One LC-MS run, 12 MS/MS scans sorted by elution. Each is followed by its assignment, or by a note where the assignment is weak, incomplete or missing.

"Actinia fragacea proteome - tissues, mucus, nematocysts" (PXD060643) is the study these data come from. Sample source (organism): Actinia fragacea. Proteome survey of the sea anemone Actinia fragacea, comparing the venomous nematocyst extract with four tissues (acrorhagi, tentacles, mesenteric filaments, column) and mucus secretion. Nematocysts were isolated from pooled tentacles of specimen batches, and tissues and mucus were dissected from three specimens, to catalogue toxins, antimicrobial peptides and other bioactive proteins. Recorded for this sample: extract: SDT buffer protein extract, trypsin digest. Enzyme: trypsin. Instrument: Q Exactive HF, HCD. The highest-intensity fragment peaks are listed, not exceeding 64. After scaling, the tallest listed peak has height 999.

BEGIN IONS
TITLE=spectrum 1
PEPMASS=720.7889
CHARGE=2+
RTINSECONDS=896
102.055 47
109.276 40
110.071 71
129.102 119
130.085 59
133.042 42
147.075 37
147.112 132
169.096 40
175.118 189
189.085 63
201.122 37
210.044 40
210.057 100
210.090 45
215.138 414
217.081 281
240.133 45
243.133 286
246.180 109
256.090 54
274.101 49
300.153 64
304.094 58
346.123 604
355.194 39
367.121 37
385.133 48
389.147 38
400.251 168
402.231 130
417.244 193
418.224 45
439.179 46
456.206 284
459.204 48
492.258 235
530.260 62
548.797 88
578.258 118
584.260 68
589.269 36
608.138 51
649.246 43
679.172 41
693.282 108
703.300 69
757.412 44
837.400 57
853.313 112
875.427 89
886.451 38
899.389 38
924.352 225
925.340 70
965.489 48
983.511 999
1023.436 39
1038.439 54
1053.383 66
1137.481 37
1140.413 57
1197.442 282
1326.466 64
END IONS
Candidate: not identified

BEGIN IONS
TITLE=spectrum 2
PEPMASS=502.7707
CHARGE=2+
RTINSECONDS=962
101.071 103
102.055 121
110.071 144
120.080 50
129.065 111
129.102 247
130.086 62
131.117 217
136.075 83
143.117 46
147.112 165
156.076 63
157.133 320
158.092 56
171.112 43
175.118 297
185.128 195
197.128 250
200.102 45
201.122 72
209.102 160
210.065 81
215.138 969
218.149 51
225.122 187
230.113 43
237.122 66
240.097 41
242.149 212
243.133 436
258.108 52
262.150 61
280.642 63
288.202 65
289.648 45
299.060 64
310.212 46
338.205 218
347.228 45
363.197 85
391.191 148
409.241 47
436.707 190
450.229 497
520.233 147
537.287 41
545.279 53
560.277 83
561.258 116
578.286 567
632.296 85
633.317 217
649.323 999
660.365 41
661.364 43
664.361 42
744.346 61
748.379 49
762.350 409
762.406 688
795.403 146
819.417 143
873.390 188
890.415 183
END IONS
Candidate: EILAQSTSR, 0.99
Chemical formula: C41H73N13O16; Mass error: -3.0 ppm
Assignments: immonium Q (101.07) | a1 (102.06) | y1-17 (158.09) | y1 (175.12) | AQ internal (200.10) | a2 (215.14) | b2-18 (225.12) | b2 (243.13) | y2 (262.15) | y5-18(2+) (280.64) | y5(2+) (289.65) | b3-18 (338.21) | y3 (363.20) | b4-18 (409.24) | y4 (450.23) | y5-18 (560.28) | y5-17 (561.26) | y5 (578.29) | y6-17 (632.30) | y6 (649.32) | y7 (762.41)
Probable co-eluting peptide: ALAESNASLK, 2+, precursor 502.27. Ions: y1 (147.11) | b2 (185.13) | y3 (347.23) | b8 (744.35) | y7 (748.38) | y8 (819.42)

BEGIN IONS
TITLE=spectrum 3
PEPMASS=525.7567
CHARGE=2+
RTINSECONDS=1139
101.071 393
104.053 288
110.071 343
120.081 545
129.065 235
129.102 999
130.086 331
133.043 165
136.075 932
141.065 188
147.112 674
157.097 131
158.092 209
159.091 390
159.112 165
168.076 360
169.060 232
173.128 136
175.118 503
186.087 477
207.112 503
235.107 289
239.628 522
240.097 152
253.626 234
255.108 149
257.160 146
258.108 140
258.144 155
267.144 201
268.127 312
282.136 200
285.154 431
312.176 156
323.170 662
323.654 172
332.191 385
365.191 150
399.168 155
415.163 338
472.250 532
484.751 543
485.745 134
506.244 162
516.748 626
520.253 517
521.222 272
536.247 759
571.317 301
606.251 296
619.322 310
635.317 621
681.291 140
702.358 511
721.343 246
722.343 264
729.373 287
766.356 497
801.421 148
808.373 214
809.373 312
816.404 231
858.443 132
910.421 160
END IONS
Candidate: unassigned

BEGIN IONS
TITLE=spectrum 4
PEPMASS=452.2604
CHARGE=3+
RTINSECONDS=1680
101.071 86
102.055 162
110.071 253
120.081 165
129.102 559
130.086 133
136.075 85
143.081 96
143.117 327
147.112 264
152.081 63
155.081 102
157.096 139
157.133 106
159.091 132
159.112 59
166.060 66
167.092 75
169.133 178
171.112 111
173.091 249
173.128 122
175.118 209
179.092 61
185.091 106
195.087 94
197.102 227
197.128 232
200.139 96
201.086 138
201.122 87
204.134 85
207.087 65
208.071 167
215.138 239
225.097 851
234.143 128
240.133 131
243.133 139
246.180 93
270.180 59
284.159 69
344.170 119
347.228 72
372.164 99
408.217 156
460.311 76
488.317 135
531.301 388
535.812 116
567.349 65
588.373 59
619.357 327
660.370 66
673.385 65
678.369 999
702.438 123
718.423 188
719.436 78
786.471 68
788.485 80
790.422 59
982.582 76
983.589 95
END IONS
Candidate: GLNPGQSIAEIKK, 0.80
Assignments: immonium Q (101.07) | immonium E (102.06) | y1-18 (129.10) | y1-17 (130.09) | a2 (143.12) | y1 (147.11) | b2 (171.11) | y10(2+) (535.81) | y5 (588.37) | y7 (788.49)

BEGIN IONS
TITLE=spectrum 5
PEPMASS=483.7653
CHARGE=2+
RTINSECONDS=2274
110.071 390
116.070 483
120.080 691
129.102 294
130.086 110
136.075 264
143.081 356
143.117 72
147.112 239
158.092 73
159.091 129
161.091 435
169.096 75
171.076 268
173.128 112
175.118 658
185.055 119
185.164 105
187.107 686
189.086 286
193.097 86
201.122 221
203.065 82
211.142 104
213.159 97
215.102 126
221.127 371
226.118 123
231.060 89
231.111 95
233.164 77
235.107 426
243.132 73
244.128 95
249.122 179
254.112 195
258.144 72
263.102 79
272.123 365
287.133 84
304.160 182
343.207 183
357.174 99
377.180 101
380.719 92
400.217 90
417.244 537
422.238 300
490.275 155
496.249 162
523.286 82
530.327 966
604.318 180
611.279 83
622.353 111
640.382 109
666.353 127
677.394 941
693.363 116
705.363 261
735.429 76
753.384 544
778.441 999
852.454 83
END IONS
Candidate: unidentified

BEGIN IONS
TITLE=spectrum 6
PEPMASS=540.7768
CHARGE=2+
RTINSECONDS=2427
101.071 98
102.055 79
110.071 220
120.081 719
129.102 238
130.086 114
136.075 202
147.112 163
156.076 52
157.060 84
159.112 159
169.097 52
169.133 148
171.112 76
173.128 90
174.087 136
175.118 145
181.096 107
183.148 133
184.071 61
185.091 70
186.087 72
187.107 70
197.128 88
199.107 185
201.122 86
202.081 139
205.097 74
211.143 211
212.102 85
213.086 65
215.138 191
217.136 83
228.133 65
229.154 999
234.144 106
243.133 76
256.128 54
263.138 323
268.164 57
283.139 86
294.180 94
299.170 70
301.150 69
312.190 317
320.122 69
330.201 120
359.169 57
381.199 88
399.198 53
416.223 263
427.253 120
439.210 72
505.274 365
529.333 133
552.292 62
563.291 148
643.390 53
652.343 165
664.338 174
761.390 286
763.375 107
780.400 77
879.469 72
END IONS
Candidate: NSVQFPNFK, 0.95
Chemical formula: C50H73N13O14; Mass error: -0.9 ppm
Assignments: immonium Q (101.07) | immonium F (120.08) | y1-18 (129.10) | y1-17 (130.09) | y1 (147.11) | a2 (174.09) | b2-18 (184.07) | b2 (202.08) | b3-18 (283.14) | y2 (294.18) | b3 (301.15) | FPN internal (359.17) | y4 (505.27) | y5 (652.34) | y6-17 (763.38) | y6 (780.40) | y7 (879.47)

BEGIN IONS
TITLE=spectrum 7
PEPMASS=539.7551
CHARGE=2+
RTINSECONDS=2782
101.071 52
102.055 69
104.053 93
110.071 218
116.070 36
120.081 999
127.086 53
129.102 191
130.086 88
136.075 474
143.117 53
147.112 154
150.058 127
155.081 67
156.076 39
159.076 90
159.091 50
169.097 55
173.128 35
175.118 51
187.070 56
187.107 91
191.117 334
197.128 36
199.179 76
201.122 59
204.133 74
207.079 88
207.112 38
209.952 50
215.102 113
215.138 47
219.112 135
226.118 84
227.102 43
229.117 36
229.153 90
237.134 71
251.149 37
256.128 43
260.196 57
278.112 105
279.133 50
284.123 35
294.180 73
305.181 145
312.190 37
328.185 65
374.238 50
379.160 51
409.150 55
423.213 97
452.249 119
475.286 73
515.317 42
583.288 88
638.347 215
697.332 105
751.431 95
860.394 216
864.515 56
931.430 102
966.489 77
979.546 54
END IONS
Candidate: unknown

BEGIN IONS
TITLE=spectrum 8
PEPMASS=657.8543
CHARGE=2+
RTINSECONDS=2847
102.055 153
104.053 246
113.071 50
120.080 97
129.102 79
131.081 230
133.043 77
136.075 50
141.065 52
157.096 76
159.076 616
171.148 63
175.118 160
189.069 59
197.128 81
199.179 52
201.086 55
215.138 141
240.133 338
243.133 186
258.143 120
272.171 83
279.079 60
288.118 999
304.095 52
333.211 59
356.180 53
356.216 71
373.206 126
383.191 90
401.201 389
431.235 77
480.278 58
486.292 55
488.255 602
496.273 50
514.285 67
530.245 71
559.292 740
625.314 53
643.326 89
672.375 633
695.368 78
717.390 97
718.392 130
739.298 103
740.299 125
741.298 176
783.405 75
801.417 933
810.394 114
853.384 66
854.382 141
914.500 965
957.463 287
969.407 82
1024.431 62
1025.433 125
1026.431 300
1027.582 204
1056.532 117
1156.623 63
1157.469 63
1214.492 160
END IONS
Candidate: unidentified

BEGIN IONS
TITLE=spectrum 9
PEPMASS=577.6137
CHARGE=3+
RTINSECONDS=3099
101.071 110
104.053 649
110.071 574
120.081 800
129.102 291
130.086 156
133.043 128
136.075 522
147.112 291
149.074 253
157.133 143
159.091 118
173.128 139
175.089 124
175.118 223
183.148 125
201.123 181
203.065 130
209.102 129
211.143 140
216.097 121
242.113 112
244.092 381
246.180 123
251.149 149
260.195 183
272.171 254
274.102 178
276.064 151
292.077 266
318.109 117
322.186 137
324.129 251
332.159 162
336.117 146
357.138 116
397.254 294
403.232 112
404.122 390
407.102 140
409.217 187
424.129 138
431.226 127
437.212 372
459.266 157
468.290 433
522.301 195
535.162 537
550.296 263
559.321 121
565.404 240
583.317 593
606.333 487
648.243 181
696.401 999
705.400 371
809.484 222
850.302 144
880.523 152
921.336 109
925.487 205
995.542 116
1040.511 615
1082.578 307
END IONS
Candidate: none found

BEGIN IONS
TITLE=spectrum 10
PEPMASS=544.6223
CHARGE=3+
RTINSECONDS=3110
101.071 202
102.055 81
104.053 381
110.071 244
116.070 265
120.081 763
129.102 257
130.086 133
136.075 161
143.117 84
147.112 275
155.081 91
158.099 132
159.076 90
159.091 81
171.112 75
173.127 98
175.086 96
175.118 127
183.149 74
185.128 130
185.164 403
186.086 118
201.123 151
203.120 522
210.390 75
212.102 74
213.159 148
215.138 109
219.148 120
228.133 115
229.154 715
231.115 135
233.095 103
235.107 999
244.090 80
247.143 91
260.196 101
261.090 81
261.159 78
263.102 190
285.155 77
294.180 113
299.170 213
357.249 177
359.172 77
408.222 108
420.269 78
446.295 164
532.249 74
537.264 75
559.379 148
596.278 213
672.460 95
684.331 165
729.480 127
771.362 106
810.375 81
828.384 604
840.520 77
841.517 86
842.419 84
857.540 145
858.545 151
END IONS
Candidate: unknown

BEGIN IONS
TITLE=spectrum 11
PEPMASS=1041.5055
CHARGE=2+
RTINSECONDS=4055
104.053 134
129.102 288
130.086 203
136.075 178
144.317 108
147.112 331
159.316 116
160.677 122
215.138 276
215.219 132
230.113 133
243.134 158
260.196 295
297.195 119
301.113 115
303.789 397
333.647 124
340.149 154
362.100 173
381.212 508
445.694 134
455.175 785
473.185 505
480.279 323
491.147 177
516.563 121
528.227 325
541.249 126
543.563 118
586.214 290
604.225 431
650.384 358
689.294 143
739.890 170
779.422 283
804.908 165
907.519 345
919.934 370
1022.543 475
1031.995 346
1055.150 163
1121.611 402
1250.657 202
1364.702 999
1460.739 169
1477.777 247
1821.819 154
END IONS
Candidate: none found

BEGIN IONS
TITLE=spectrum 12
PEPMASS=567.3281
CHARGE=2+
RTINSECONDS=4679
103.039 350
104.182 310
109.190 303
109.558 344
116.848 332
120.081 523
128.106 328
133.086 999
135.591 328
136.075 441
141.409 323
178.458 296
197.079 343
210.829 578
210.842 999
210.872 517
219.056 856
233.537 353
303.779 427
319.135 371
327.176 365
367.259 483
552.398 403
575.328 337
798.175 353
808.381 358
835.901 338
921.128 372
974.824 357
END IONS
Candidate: not identified